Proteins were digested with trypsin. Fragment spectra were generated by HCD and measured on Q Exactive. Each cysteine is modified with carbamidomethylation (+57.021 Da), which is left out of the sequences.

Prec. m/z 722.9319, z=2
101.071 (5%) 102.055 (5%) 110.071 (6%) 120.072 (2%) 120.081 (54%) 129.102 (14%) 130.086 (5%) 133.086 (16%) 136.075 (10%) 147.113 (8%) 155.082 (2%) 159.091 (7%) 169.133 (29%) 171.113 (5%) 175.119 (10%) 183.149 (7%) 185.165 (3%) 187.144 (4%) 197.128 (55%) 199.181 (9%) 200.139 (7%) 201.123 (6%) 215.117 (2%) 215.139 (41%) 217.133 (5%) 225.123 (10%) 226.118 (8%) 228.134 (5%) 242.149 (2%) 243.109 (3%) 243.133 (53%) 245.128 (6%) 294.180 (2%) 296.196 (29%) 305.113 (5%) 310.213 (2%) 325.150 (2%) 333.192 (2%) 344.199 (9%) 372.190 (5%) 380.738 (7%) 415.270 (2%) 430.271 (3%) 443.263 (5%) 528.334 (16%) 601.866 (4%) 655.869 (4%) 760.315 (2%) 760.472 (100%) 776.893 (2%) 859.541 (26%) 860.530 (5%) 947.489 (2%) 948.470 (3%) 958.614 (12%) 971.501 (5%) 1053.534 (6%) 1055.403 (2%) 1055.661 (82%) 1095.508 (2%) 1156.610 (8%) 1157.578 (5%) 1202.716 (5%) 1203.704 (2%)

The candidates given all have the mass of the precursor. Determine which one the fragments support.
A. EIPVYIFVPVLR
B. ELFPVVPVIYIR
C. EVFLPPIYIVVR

The answer is ELFPVVPVIYIR, option B.

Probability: 0.99
Ions assigned:
- a1, 102.055
- immonium F, 120.081
- immonium Y, 136.075
- int(PV-CO), 169.133
- y1, 175.119
- int(PV), 197.128
- a2, 215.139
- int(FP-CO), 217.133
- b2-H2O, 225.123
- b2, 243.133
- int(FP), 245.128
- int(PVV), 296.196
- int(PVI), 310.213
- int(FPV), 344.199
- b3-H2O, 372.190
- y6++, 380.738
- y7++, 430.271
- int(FPVV), 443.263
- y9++, 528.334
- y10++, 601.866
- y6, 760.472
- y7, 859.541
- y8, 958.614
- y9, 1055.661
- y10, 1202.716